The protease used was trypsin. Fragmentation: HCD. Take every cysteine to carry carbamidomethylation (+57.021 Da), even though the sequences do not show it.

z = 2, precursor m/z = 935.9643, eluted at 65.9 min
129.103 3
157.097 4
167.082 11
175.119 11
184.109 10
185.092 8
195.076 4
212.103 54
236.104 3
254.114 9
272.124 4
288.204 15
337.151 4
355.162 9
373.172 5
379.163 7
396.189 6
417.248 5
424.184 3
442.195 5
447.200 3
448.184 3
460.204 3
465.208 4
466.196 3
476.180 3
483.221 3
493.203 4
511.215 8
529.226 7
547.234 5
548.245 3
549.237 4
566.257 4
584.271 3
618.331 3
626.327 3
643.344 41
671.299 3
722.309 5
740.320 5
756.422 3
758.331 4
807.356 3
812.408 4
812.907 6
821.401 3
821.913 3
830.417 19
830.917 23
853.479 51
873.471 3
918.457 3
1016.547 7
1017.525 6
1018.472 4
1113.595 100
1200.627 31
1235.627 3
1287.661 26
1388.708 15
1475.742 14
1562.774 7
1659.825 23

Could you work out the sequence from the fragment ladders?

Since the precursor at m/z 935.9643 has charge 2+, its neutral mass is 1869.914 Da.

y series, C-terminal residue first, counted from water plus a proton (19.018):
y1 175.119: +156.101 = R
y2 288.204: +113.085 = L/I
y3 417.248: +129.044 = E
y5 643.344: +226.096 = perhaps E + P (order unknown)
y6 756.422: +113.078 = L/I
y7 853.479: +97.057 = P
y8 1016.547: +163.068 = Y
y9 1113.595: +97.048 = P
y10 1200.627: +87.032 = S
y11 1287.661: +87.034 = S
y12 1388.708: +101.047 = T
y13 1475.742: +87.034 = S
y14 1562.774: +87.032 = S
y15 1659.825: +97.051 = P
Last y ion to whole peptide (MH+): 211.10 = perhaps N + P (order unknown)

The b series goes from the N-terminus, and its starting value is a proton (1.007):
b2 212.103: +211.096 = perhaps N + P (order unknown)
b4 396.189: +184.086 = perhaps P + S (order unknown)
b5 483.221: +87.032 = S
b6 584.271: +101.050 = T
b7 671.299: +87.028 = S
b8 758.331: +87.032 = S

From these steps alone: <211.096>PSSTSSPYPL<226.096>ELR. Mass does not tell L from I, so L stands for either.

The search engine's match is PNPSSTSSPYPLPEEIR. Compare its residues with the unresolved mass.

The gap of 211.096 is PN, calculated 211.096.
The gap of 226.096 is PE, calculated 226.095.
Whole peptide: calculated 1869.911 Da, measured 1869.914.

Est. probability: 99%
Fragment ions:
157.097: PS-CO internal
167.082: PS-H2O internal
175.119: y1+
184.109: a2+
185.092: PS internal
195.076: b2-NH3+
212.103: b2+
254.114: PSS-H2O internal
272.124: PSS internal
288.204: y2+
373.172: PSST internal
379.163: b4-NH3+
396.189: b4+
417.248: y3+
460.204: PSSTS internal
465.208: b5-H2O+
466.196: b5-NH3+
483.221: b5+
547.234: PSSTSS internal
566.257: b6-H2O+
584.271: b6+
643.344: y5+
671.299: b7+
740.320: b8-H2O+
756.422: y6+
758.331: b8+
830.417: y15++
830.917: y15++ 13C
853.479: y7+
1016.547: y8+
1113.595: y9+
1200.627: y10+
1287.661: y11+
1388.708: y12+
1475.742: y13+
1562.774: y14+
1659.825: y15+